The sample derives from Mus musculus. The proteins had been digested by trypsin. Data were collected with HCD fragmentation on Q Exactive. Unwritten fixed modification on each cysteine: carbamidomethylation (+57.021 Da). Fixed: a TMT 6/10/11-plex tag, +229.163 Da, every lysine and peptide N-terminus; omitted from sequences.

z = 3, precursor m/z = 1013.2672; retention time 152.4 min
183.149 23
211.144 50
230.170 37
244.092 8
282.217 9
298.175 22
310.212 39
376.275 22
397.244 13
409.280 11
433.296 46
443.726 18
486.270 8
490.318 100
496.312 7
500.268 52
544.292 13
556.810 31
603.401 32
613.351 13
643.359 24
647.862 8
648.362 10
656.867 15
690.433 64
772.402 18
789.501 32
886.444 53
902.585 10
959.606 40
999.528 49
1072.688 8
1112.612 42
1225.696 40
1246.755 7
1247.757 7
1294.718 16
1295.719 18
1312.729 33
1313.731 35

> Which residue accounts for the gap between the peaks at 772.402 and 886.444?
The difference is 114.042, which corresponds to asparagine (N), residue mass 114.043.

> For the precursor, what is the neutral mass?
Neutral mass = 3 × (m/z − 1.00728) = 3036.780 Da.

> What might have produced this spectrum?
DQAVENILLSPLVVASSLGLVSLGGK
Estimated probability: 99%

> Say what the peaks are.
183.149	internal PL-CO
211.144	internal PL
230.170	cleaved tag
244.092	internal EN
298.175	internal LSP
310.212	internal PLV
376.275	y1+
397.244	internal SPLV
409.280	internal PLVV
433.296	y2+
490.318	y3+
544.292	b3+
603.401	y4+
643.359	b4+
690.433	y5+
772.402	b5+
789.501	y6+
886.444	b6+
902.585	y7+
959.606	y8+
999.528	b7+
1072.688	y9+
1112.612	b8+
1225.696	b9+
1246.755	y11+
1247.757	y23++
1294.718	b10-H2O+
1295.719	b10-H2O+ M+1
1312.729	b10+
1313.731	b10+ M+1

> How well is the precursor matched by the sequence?
Calculation gives m/z 1013.2686, hence an error of -1.4 ppm.

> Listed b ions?
b3, b4, b5, b6, b7, b8, b9 and b10.

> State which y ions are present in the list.
y1, y2, y3, y4, y5, y6, y7, y8, y9, y11 and y23.